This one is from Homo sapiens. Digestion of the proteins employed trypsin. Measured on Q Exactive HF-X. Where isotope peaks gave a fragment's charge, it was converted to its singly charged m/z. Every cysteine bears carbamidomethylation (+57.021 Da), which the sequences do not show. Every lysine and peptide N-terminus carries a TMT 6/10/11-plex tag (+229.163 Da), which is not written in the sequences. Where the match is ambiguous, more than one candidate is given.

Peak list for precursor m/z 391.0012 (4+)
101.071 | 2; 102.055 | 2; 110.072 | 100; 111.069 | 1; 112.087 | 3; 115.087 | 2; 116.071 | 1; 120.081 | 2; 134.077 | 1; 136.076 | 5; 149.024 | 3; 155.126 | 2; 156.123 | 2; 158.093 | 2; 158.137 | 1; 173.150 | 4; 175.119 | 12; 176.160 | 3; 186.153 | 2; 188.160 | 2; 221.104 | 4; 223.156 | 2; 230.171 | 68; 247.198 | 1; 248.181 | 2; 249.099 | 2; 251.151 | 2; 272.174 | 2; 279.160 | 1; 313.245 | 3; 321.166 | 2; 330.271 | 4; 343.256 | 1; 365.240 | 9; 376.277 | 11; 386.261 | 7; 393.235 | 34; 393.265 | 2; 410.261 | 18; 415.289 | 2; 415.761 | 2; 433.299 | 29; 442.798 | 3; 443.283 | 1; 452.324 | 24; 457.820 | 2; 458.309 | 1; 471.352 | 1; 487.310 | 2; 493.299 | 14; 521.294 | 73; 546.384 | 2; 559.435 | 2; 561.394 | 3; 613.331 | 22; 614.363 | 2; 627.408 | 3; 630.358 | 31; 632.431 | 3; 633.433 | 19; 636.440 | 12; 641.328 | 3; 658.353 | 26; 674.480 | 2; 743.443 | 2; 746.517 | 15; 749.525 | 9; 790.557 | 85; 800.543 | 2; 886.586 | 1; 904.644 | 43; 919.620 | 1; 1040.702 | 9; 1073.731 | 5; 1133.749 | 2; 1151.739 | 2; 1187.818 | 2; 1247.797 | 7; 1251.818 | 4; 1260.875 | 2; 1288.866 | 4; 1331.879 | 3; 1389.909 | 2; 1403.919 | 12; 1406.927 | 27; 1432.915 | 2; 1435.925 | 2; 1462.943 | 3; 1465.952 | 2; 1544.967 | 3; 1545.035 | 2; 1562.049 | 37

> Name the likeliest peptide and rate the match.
{"YQHLKGK": 0.99}

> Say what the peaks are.
- imm Q, 101.071
- imm H, 110.072
- imm Y, 136.076
- internal-HL-CO, 223.156
- intact tag, 230.171
- internal-HL, 251.151
- b3-NH3++, 321.166
- a1, 365.240
- y1, 376.277
- b1, 393.235
- y2-H2O, 415.289
- y2, 433.299
- y4++, 452.324
- internal-LK, 471.352
- a2, 493.299
- b2, 521.294
- a3, 630.358
- b3-NH3, 641.328
- b3, 658.353
- y3, 790.557
- y5, 1040.702
- y6-NH3, 1151.739

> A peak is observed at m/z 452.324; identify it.
Peak at m/z 452.324, assigned y4++: the last 4 residues (LKGK), charge 2+.

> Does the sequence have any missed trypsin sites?
Count: 1. Location: after K5.

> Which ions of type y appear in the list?
y1, y2, y3, y4 and y5.

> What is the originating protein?
Valine--tRNA ligase (VARS1, P26640), residues 556 to 562.